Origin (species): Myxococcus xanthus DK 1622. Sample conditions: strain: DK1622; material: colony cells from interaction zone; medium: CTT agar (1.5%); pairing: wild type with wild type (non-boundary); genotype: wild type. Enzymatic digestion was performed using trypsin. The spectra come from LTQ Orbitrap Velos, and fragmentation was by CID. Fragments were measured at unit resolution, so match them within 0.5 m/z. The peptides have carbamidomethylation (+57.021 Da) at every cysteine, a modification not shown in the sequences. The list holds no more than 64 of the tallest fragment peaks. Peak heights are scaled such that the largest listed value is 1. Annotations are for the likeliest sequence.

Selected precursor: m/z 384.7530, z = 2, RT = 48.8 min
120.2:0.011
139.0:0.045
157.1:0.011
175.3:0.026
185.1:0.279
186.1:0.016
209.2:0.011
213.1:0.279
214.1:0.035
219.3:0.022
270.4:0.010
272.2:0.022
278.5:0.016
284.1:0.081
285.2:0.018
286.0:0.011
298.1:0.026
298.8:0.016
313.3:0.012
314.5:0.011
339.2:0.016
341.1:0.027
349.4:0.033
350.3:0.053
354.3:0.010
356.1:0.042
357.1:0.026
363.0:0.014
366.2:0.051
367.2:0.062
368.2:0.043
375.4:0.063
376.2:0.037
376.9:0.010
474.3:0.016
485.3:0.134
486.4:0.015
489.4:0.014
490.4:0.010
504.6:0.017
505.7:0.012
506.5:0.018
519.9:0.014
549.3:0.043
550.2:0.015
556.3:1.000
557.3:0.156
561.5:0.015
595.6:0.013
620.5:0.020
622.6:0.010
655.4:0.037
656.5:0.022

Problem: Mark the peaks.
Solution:
m/z 185.1: a2+
m/z 213.1: b2+
m/z 284.1: b3+
m/z 485.3: y4+
m/z 486.4: y4+ M+1
m/z 556.3: y5+
m/z 557.3: y5+ M+1
m/z 655.4: y6+

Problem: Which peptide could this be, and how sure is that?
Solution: LVAPQLK
Match probability: 85%
Alternative assignments: other (prob. 15%)

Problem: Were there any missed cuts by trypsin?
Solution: The peptide contains none.